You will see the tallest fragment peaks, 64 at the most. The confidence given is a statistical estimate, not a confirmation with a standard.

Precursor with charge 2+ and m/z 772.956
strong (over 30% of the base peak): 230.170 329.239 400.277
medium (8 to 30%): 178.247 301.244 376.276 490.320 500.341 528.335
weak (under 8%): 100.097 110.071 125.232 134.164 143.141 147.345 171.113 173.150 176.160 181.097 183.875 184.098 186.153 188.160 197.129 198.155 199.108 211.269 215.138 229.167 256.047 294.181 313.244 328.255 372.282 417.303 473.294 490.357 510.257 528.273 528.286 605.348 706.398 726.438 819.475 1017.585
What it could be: {"[+229.1629]-VAQPTITDNK[+229.1629]": "99%"}
PTMs: a TMT 6/10/11-plex tag on the N-terminus and a TMT 6/10/11-plex tag on K10
Chemical formula: C62[13C]8H119N15[15N]2O21
Bonds covered: 8 of 9
Organism: Homo sapiens
Precursor neutral mass: 1543.897 Da
Order not shown by the fragments: P4-T5
Peak identities: {"230.170": "intact tag", "329.239": "b1", "400.277": "b2", "301.244": "a1", "528.335": "b3", "490.320": "y2", "500.341": "a3", "376.276": "y1", "706.398": "y4", "372.282": "a2", "1017.585": "y7", "605.348": "y3", "726.438": "b5", "181.097": "PT-H2O internal", "171.113": "PT-CO internal", "199.108": "PT internal", "819.475": "y5", "215.138": "TI internal", "473.294": "y2-NH3", "197.129": "TI-H2O internal"}

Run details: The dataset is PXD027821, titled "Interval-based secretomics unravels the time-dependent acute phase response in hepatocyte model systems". The material is from Homo sapiens. Sample details: material: secretome (cell culture supernatant). Protease used: trypsin. The experiment used Q Exactive as its mass spectrometer.